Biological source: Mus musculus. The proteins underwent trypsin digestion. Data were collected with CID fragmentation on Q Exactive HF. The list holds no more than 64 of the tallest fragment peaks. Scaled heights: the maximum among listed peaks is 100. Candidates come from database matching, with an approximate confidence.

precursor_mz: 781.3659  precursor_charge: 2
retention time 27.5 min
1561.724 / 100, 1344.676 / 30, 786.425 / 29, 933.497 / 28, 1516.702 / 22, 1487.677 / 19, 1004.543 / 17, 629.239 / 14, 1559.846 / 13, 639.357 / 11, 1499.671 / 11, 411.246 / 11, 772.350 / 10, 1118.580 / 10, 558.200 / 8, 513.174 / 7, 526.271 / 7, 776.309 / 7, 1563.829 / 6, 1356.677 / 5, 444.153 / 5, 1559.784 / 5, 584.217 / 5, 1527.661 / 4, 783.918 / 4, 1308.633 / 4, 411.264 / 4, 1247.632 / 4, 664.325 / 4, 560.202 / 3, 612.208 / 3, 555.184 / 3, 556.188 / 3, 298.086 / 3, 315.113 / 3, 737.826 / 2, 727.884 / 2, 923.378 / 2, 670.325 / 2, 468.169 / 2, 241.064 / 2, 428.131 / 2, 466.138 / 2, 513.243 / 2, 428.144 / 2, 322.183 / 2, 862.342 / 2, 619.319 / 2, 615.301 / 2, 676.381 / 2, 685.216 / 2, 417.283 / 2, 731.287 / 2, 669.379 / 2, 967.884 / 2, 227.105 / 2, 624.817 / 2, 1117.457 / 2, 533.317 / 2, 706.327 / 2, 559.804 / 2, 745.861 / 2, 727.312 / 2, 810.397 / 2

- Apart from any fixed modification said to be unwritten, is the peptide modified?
  Yes, modified as follows: carbamidomethylation on the N-terminus and carbamidomethylation on C1.

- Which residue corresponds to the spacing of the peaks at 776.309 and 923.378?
  The gap is 147.069, which matches phenylalanine (F), residue mass 147.068.

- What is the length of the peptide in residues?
  12 residues in total.

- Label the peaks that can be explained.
  411.25: y3, 526.27: y4, 639.36: y5, 786.43: y6, 933.50: y7, 1004.54: y8, 1118.58: y9, 1247.63: y10, 1344.68: y11, 315.11: b2, 444.15: b3, 558.20: b4, 629.24: b5, 776.31: b6, 923.38: b7, 615.30: y10-H2O²⁺, 664.33: y11-NH3²⁺, 612.21: b5-NH3, 772.35: prec-H2O²⁺, 1561.72: prec, 227.11: int(PE), 706.33: int(PENAFF)

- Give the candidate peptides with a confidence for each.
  {"(+57.02)-C(+57.02)PENAFFLDHVR": "90%"}

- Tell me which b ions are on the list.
  b2, b3, b4, b5, b6 and b7.

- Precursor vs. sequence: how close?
  +1.9 ppm, based on a calculated m/z of 781.3645.

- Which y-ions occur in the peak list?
  y3, y4, y5, y6, y7, y8, y9, y10 and y11.

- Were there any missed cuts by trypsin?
  Missed sites: 0.